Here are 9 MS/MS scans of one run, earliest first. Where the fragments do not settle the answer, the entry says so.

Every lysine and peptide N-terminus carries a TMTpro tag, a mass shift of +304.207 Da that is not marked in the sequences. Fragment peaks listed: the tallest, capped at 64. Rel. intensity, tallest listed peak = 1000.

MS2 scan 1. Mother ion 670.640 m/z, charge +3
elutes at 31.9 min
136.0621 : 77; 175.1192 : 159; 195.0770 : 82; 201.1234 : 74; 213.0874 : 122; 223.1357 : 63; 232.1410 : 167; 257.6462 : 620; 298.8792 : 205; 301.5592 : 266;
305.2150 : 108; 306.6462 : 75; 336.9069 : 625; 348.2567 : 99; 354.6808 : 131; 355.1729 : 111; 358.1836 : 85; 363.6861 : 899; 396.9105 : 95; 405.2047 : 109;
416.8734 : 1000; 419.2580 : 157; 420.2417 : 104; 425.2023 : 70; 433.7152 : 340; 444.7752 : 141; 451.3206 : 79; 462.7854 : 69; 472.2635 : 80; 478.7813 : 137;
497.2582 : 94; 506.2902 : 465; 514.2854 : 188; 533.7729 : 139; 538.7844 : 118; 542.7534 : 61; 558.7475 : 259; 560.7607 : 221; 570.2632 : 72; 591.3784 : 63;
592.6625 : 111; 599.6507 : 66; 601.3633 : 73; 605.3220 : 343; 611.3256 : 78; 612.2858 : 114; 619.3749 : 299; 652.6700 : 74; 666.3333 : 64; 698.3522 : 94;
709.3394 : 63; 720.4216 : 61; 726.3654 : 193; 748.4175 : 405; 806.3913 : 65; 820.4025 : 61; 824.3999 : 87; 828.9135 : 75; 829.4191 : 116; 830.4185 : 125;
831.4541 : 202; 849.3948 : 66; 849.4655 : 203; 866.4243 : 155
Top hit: NSLETVGT[Phospho]PDS[Phospho]GRGR
Chance of being right: 99%
Close rivals: none
Mods: phosphorylation on T8 and phosphorylation on S11
Peak annotations: 175.1192 is y1 | 223.1357 is y4^2+ | 232.1410 is y2 | 257.6462 is y5-H3PO4^2+ | 305.2150 is intact tag | 363.6861 is y7-H3PO4^2+ | 419.2580 is b1 | 506.2902 is b2 | 514.2854 is y5-H3PO4 | 591.3784 is a3 | 601.3633 is b3-H2O | 619.3749 is b3 | 720.4216 is a4 | 726.3654 is y7-H3PO4 | 748.4175 is b4 | 831.4541 is b5-H2O | 849.4655 is b5

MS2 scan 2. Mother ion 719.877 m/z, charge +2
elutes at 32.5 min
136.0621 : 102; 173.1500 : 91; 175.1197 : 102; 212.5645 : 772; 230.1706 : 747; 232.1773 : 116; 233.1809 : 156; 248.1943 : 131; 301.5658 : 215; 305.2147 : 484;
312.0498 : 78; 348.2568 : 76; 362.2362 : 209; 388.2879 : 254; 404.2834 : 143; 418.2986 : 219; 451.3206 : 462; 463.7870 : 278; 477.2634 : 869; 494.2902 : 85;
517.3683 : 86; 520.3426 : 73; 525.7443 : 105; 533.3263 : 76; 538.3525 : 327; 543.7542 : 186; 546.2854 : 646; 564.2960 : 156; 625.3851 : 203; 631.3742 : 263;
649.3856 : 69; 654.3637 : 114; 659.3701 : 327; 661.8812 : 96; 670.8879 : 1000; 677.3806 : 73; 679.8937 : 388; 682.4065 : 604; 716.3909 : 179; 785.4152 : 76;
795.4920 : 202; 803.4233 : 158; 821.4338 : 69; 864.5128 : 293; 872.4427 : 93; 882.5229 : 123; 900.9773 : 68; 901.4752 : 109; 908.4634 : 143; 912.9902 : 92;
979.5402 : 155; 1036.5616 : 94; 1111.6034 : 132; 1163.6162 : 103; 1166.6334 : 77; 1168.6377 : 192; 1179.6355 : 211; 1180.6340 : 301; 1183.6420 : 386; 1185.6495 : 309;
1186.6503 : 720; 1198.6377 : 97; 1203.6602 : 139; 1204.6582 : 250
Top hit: GDS[Phospho]IGSSK
Chance of being right: 99%
Close rivals: none
Mods: phosphorylation on S3
Peak annotations: 305.2147 is intact tag | 362.2362 is b1 | 451.3206 is y1 | 477.2634 is b2 | 520.3426 is y2-H2O | 538.3525 is y2 | 546.2854 is b3-H3PO4 | 625.3851 is y3 | 659.3701 is b4-H3PO4 | 670.8879 is prec-H3PO4^2+ | 682.4065 is y4 | 716.3909 is b5-H3PO4 | 795.4920 is y5 | 803.4233 is b6-H3PO4 | 864.5128 is y6-H3PO4 | 979.5402 is y7-H3PO4

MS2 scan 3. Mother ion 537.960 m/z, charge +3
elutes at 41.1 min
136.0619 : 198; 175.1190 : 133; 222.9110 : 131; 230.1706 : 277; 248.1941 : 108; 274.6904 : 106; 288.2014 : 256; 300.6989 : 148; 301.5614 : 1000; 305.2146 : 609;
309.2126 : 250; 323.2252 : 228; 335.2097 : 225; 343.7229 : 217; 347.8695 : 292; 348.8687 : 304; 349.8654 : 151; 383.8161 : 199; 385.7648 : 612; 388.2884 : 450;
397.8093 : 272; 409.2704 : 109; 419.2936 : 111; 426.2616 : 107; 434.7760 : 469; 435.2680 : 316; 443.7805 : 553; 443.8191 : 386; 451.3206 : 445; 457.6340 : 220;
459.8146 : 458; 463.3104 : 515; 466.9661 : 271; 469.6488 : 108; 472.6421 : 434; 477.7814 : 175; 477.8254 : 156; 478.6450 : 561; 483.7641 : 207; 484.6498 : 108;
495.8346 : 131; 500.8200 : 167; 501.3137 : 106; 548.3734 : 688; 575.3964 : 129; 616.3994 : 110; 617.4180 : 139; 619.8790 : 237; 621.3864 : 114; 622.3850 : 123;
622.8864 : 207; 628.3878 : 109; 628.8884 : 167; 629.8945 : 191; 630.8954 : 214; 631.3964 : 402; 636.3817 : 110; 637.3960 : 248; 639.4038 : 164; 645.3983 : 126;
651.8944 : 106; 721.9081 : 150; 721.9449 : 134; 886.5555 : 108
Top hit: RRS[Phospho]LS[Phospho]PK
Chance of being right: 90%
Close rivals: none
Mods: phosphorylation on S3 and phosphorylation on S5
Peak annotations: 274.6904 is y2^2+ | 300.6989 is b2-NH3^2+ | 305.2146 is intact tag | 309.2126 is b2^2+ | 343.7229 is b3-H3PO4^2+ | 451.3206 is y1 | 483.7641 is b5-H3PO4^2+ | 548.3734 is y2 | 617.4180 is b2

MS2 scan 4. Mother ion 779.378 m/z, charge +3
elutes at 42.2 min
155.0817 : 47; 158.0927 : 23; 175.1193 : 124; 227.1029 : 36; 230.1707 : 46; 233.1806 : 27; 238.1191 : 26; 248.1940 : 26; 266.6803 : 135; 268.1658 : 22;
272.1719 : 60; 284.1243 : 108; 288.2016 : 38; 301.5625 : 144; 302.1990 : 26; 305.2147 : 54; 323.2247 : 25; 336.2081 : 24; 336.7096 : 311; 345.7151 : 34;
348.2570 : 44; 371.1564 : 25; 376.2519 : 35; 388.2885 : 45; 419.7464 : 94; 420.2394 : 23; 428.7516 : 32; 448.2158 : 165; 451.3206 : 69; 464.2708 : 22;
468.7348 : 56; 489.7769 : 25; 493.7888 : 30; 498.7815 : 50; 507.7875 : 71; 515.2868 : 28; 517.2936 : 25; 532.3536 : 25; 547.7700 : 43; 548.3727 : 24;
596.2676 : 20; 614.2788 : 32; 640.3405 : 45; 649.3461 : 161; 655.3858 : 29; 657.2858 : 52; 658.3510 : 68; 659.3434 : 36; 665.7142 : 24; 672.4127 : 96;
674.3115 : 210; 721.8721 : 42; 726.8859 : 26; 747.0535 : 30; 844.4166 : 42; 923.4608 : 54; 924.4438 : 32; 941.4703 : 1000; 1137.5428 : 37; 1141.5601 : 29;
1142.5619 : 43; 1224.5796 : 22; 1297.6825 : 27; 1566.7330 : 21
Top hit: ARAS[Phospho]PSASPADPGLPEGSER
Chance of being right: 98%
Close rivals: none
Mods: phosphorylation on S4
Peak annotations: 155.0817 is int. PG | 158.0927 is y1-NH3 | 175.1193 is y1 | 227.1029 is int. PE | 266.6803 is b2^2+ | 268.1658 is int. PGL | 284.1243 is int. PAD | 302.1990 is b3^2+ | 305.2147 is intact tag | 336.7096 is b4-H3PO4^2+ | 348.2570 is a1 | 371.1564 is int. SPAD | 376.2519 is b1 | 428.7516 is b6-H3PO4^2+ | 448.2158 is y4 | 464.2708 is b7-H3PO4^2+ | 468.7348 is b6-H2O^2+ | 507.7875 is b8-H3PO4^2+ | 532.3536 is b2 | 547.7700 is b8-H2O^2+ | 649.3461 is b11-H3PO4^2+ | 657.2858 is y6-NH3 | 672.4127 is b4-H3PO4 | 674.3115 is y6 | 844.4166 is y8 | 923.4608 is y9-H2O | 924.4438 is y9-NH3 | 941.4703 is y9 | 1224.5796 is y12 | 1297.6825 is b11-H3PO4 | 1566.7330 is y16

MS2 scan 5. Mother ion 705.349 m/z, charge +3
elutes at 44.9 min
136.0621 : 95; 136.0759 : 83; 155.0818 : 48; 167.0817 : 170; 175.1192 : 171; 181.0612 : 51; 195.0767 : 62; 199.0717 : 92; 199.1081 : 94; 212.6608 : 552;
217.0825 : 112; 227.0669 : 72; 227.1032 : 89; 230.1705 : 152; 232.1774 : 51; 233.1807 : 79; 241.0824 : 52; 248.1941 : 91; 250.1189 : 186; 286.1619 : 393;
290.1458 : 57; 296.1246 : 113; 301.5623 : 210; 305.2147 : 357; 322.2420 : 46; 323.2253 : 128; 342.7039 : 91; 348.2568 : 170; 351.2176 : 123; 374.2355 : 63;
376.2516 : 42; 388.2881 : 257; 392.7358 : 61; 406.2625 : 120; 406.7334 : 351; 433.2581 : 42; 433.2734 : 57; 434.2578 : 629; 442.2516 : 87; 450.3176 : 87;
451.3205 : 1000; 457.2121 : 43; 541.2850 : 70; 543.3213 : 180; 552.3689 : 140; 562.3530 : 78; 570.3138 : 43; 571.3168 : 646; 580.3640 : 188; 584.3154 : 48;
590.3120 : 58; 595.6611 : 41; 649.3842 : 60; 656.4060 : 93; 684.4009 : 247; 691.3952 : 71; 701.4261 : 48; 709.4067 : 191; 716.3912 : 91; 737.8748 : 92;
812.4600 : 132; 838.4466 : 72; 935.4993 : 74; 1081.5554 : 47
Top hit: EHLQAES[Phospho]PEEEK
Chance of being right: 99%
Close rivals: none
Mods: phosphorylation on S7
Peak annotations: 199.1081 is int. PE-CO | 227.1032 is int. PE | 286.1619 is b2^2+ | 305.2147 is intact tag | 342.7039 is b3^2+ | 406.2625 is a1 | 406.7334 is b4^2+ | 434.2578 is b1 | 442.2516 is b5^2+ | 451.3205 is y1 | 541.2850 is b7-H3PO4^2+ | 543.3213 is a2 | 562.3530 is y2-H2O | 571.3168 is b2 | 580.3640 is y2 | 656.4060 is a3 | 684.4009 is b3 | 691.3952 is y3-H2O | 709.4067 is y3 | 812.4600 is b4 | 838.4466 is y4 | 935.4993 is y5 | 1081.5554 is b7-H3PO4

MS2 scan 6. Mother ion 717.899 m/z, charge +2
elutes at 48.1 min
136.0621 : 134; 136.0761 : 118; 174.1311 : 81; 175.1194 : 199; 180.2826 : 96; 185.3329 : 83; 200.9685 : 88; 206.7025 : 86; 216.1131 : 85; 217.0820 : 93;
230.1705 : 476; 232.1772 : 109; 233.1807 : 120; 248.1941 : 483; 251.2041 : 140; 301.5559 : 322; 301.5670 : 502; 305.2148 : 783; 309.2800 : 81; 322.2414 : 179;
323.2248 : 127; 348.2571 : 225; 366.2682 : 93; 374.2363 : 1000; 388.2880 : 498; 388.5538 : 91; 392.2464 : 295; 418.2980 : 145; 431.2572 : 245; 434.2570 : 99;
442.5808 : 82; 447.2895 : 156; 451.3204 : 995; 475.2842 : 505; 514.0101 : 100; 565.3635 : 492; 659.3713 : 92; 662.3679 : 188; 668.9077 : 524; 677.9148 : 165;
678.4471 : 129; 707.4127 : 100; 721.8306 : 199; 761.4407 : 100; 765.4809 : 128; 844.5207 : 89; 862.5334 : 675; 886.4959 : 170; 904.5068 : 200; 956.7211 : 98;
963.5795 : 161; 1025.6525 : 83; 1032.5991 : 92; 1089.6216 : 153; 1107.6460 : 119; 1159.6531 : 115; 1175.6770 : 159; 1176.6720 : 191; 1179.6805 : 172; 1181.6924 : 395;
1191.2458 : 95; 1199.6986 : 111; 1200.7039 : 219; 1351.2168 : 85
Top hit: ST[Phospho]PSLNK
Chance of being right: 60%
Close rivals: S[Phospho]TPSLNK [35%]
Peak annotations, taking the likeliest candidate: 305.2148 is intact tag | 374.2363 is y4-H2O^2+ | 392.2464 is b1 | 451.3204 is y1 | 475.2842 is b2-H3PO4 | 565.3635 is y2 | 659.3713 is b4-H3PO4 | 668.9077 is prec-H3PO4^2+ | 678.4471 is y3 | 765.4809 is y4 | 844.5207 is y5-H2O | 862.5334 is y5 | 886.4959 is b6-H3PO4

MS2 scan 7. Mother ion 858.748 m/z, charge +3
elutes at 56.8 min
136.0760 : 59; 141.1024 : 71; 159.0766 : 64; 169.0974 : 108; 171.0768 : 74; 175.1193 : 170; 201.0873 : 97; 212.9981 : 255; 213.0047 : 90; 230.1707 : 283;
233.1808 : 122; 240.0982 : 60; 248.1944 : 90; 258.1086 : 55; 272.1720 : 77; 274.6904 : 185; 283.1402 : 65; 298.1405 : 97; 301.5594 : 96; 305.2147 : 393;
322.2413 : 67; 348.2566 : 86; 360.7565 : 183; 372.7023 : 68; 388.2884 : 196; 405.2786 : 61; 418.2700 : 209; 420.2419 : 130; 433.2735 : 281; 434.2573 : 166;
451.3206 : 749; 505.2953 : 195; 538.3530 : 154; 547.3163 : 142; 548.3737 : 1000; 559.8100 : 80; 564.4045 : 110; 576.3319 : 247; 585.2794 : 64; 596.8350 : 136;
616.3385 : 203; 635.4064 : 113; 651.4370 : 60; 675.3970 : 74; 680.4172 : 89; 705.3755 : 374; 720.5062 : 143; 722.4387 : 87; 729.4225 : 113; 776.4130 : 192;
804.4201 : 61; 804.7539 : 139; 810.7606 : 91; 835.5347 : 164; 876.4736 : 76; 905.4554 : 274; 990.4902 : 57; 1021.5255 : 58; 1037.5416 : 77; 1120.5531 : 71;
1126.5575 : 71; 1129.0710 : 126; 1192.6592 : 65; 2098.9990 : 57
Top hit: QNAEIWS[Phospho]S[Phospho]TEETVSPK
Chance of being right: 40%
Close rivals: QNAEIWS[Phospho]ST[Phospho]EETVSPK [25%]; QNAEIWSS[Phospho]T[Phospho]EETVSPK [15%]
Peak annotations, taking the likeliest candidate: 274.6904 is y2^2+ | 305.2147 is intact tag | 405.2786 is a1 | 433.2735 is b1 | 451.3206 is y1 | 547.3163 is b2 | 548.3737 is y2 | 635.4064 is y3

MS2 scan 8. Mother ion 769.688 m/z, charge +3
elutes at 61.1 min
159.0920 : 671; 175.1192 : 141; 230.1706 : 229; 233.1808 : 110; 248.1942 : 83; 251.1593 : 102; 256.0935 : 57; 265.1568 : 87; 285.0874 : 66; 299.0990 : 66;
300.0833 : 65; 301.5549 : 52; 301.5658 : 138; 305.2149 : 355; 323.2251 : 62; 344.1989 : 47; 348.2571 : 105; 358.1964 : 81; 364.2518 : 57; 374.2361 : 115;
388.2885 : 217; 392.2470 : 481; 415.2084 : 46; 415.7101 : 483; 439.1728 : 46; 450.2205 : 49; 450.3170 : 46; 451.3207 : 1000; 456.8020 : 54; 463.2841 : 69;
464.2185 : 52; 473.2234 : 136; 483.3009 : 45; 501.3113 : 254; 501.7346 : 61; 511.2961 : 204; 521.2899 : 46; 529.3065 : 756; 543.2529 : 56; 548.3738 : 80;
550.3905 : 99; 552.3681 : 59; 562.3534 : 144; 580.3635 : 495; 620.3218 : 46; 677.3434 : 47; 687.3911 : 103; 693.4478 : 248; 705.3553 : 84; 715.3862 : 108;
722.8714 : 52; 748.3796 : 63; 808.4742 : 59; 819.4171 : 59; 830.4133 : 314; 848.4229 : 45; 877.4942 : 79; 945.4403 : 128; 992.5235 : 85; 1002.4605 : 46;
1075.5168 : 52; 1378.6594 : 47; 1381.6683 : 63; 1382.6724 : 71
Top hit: SHWDDGTNDS[Phospho]DLEK
Chance of being right: 65%
Close rivals: SHWDDGT[Phospho]NDSDLEK [35%]
Peak annotations, taking the likeliest candidate: 159.0920 is immonium W | 265.1568 is b2^2+ | 305.2149 is intact tag | 358.1964 is b3^2+ | 364.2518 is a1 | 392.2470 is b1 | 415.7101 is b4^2+ | 439.1728 is int. HWD | 451.3207 is y1 | 464.2185 is b5-H2O^2+ | 473.2234 is b5^2+ | 501.3113 is a2 | 501.7346 is b6^2+ | 511.2961 is b2-H2O | 529.3065 is b2 | 543.2529 is b7-H2O^2+ | 562.3534 is y2-H2O | 580.3635 is y2 | 687.3911 is a3 | 693.4478 is y3 | 715.3862 is b3 | 808.4742 is y4 | 830.4133 is b4 | 877.4942 is y5-H3PO4 | 945.4403 is b5 | 992.5235 is y6-H3PO4 | 1002.4605 is b6

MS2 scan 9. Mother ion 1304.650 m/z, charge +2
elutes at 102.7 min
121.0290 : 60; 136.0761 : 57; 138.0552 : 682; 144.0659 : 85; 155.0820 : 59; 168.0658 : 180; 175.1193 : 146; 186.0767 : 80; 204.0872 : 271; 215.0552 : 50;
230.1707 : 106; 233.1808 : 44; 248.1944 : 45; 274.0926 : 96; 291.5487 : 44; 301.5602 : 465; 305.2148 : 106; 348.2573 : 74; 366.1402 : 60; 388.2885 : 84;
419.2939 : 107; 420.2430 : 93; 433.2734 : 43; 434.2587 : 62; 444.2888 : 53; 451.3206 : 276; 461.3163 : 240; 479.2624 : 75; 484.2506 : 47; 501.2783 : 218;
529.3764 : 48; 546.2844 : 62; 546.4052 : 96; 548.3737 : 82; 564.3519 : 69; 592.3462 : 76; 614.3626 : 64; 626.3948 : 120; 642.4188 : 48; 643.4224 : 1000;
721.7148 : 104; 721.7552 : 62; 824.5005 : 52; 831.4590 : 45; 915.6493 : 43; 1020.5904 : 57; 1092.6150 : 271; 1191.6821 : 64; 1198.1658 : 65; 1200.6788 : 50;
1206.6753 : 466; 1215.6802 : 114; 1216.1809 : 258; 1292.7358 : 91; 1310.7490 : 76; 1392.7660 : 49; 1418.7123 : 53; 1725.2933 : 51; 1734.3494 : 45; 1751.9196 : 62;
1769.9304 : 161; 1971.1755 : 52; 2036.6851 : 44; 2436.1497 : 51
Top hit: RLS[Phospho]PPGGS[Phospho]GSGVPGGGPLLPTAGR
Chance of being right: 80%
Close rivals: RLS[Phospho]PPGGSGS[Phospho]GVPGGGPLLPTAGR [10%]
Peak annotations, taking the likeliest candidate: 175.1193 is y1 | 305.2148 is intact tag | 461.3163 is b1 | 479.2624 is int. PGGGPL | 484.2506 is y5-NH3 | 501.2783 is y5 | 546.4052 is a2 | 614.3626 is y6 | 643.4224 is b3-H3PO4 | 824.5005 is y8 | 1092.6150 is y12 | 1191.6821 is y13 | 1392.7660 is y16 | 1418.7123 is b12-H3PO4 | 1769.9304 is y21-H3PO4

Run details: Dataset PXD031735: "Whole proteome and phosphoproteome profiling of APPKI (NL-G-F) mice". Sample from Mus musculus. Sample conditions: material: brain. Protein cleavage by trypsin. Spectra from Q Exactive HF, fragmentation method HCD.